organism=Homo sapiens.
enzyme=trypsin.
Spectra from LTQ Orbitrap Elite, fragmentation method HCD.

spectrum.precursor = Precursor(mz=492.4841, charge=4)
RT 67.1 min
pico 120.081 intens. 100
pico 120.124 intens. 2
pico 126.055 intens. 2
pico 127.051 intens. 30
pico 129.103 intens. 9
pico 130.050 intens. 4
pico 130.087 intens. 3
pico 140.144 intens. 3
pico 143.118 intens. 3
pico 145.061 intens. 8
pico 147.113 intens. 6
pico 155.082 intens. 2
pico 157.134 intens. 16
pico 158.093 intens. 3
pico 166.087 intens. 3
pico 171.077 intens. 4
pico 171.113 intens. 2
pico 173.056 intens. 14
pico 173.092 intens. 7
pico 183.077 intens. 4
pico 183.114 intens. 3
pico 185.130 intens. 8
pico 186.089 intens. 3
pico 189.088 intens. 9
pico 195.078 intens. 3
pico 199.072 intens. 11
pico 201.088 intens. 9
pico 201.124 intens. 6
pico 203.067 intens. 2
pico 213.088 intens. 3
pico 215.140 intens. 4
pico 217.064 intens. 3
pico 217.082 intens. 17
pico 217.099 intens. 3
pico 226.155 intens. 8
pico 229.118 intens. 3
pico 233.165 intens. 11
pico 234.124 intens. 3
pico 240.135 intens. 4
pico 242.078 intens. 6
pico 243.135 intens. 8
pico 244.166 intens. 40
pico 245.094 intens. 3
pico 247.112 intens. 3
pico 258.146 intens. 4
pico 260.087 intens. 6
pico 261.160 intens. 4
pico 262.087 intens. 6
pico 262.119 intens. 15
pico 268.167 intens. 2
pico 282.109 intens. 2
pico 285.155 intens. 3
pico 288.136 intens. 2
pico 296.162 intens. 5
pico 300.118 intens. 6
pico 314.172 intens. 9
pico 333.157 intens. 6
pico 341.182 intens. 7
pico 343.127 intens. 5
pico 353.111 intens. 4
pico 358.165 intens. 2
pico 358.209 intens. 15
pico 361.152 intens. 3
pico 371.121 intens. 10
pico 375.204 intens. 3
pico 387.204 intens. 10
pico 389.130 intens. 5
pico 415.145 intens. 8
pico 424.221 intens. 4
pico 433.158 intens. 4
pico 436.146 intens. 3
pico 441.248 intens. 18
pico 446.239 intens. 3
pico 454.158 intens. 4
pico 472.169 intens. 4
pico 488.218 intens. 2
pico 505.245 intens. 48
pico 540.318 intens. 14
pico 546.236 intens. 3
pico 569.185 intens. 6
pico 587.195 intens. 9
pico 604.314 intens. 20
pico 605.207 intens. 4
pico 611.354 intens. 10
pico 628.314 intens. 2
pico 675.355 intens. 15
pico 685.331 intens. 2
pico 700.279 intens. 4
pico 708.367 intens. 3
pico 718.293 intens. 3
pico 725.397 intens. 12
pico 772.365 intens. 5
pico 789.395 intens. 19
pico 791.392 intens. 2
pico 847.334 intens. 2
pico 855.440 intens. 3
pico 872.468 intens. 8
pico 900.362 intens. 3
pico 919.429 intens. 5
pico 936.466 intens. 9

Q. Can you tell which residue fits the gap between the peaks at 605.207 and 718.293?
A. The difference is 113.086, which corresponds to leucine or isoleucine (L/I), residue mass 113.084.

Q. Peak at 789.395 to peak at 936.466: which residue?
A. Gap: 147.071 | Match: phenylalanine (F) | Residue mass: 147.068

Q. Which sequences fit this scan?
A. GDSETDLEALFNAVM[Oxidation]NPK (0.99)

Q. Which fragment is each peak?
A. imm. F (120.08) | y(1)-H2O (129.10) | y(1)-NH3 (130.09) | int AV-CO (143.12) | a(2) (145.06) | y(1) (147.11) | int AL-CO (157.13) | int NA-CO (158.09) | int AV (171.11) | b(2) (173.06) | int EA-CO (173.09) | int EA-H2O (183.08) | int AL (185.13) | int NA (186.09) | int SE-CO (189.09) | int SE-H2O (199.07) | int EA (201.09) | int DL-CO (201.12) | int DS (203.07) | int LE-CO (215.14) | int SE (217.08) | y(2)-H2O (226.16) | int DL (229.12) | int LF-CO (233.17) | int FN-CO (234.12) | b(3)-H2O (242.08) | int LE (243.14) | y(2) (244.17) | int VM[Oxidation] (247.11) | b(3) (260.09) | int LF (261.16) | int M[Oxidation]N (262.09) | int FN (262.12) | int NAV (285.16) | int LEA-H2O (296.16) | int LEA (314.17) | int FNA (333.16) | y(3)-NH3 (341.18) | int DLE (358.17) | y(3) (358.21) | int VM[Oxidation]N (361.15) | b(4)-H2O (371.12) | int LFN (375.20) | b(4) (389.13) | int DSET (433.16) | y(4)-CH4SO (441.25) | int ALFN (446.24) | b(5)-H2O (472.17) | y(4) (505.25) | y(5)-CH4SO (540.32) | b(6)-H2O (587.20) | y(5) (604.31) | b(6) (605.21) | y(6)-CH4SO (611.35) | y(6) (675.36) | b(7)-H2O (700.28) | b(7) (718.29) | y(7)-CH4SO (725.40) | y(7)-NH3 (772.37) | y(7) (789.40) | b(8) (847.33) | y(8)-CH4SO (872.47) | b(9)-H2O (900.36) | y(8)-NH3 (919.43) | y(8) (936.47)

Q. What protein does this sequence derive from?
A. Transcriptional coactivator YAP1 (YAP1, P46937), residues 59 to 76.